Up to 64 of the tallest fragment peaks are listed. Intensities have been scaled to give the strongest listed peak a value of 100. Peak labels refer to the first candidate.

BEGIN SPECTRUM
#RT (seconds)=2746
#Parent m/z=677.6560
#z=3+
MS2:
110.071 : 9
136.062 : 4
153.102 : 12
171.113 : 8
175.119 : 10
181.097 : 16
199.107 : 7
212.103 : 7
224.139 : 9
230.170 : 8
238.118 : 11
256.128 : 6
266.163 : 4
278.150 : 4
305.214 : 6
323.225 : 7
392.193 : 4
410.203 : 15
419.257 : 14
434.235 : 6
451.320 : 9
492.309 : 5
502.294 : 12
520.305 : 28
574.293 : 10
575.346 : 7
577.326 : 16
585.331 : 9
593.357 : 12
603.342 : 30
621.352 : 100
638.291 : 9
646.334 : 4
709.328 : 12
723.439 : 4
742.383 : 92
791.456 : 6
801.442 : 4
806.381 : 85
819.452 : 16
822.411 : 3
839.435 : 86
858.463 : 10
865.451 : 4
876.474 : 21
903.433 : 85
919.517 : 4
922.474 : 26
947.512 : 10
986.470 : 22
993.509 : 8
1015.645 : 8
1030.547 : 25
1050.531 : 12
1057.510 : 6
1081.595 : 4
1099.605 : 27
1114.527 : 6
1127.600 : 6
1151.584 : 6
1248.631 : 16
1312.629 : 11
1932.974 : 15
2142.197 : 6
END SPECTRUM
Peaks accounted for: {"y1 +R": 175.12, "y4 +AST": 434.24, "y6 +GM(ox)": 638.29, "y7 +A": 709.33, "y8 +P": 806.38, "y9 +P": 903.43, "b1 +(tmtpro)-N": 419.26, "b2 +T": 520.31, "b3 +T": 621.35, "b5 +PT": 819.45, "b6 +G": 876.47, "b7 +A": 947.51, "y6-CH4SO": 574.29, "y8-CH4SO": 742.38, "y9-CH4SO": 839.44, "y10-H3PO4": 986.47, "y11-H3PO4": 1057.51, "y12-H3PO4": 1114.53, "y14-H3PO4": 1312.63, "b2-H2O": 502.29, "b3-H2O": 603.34, "b5-H2O": 801.44, "b6-H2O": 858.46, "b8-H3PO4": 1030.55, "b9-H3PO4": 1127.60, "a2": 492.31, "a3": 593.36, "a5": 791.46, "a7": 919.52, "internal TP-CO": 171.11, "internal TP-H2O": 181.10, "internal TP": 199.11, "internal PTG-H2O": 238.12, "internal PTG": 256.13, "tag ion": 305.21}
Rank 1: (tmtpro)-NTTPTGAT(ph)PPAGM(ox)ASTR
Confidence: 99%
Theoretical neutral mass: 2029.9465 Da
Matched intensity: 75%
Bonds covered: 12 of 16
Species: Rattus norvegicus
Neutral mass: 2029.946 Da

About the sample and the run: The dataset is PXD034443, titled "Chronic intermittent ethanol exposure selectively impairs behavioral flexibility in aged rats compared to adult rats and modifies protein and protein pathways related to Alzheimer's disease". The sample was sourced from Rattus norvegicus. Sample conditions: material: hippocampus; time: aged (70 weeks old at start); extract: phosphopeptide enrichment; tmt mix: ethanol gavage and water gavage rats; fraction: 4. For digestion, trypsin was used. The peptides were measured on Q Exactive HF.